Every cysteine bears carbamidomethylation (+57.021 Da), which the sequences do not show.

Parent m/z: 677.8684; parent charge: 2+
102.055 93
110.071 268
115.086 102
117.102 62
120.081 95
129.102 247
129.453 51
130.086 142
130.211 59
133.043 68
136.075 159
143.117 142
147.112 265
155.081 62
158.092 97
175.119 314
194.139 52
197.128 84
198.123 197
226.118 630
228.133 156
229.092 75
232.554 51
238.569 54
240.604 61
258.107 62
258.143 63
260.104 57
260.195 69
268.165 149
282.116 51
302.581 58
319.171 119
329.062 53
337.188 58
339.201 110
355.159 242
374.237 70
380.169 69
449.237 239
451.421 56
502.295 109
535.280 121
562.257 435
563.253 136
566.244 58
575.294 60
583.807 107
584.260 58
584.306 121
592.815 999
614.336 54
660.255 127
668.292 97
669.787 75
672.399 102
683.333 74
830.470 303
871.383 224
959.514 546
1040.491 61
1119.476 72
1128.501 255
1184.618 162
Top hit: AVPQEGTAVQNLK (secure, 99%)
Modifications: none | Chemical formula: C58H99N17O20 | Calculated mass: 1353.7252 Da | Intensity explained: 43% | Protein: Uncharacterized protein LOC116308063 (LOC116308063, A0A6P8J921) | Order taken from the database: A1-V2, G6-T7, A8-V9
Peaks accounted for:
102.055 imm. E
129.102 y1-H2O+
130.086 y1-NH3+
143.117 a2+
147.112 y1+
260.195 y2+
268.165 b3+
355.159 PQE internal
374.237 y3+
502.295 y4+
535.280 y10-H2O++
583.807 y11-H2O++
584.306 y11-NH3++
592.815 y11++
672.399 y6+
683.333 b7+
830.470 y8+
959.514 y9+
1184.618 y11+

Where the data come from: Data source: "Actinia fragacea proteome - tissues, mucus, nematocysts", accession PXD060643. The material is from Actinia fragacea. Recorded for this sample: material: nematocysts; extract: SDT buffer protein extract, trypsin digest. Digested with trypsin. Note that the instrument was Q Exactive HF.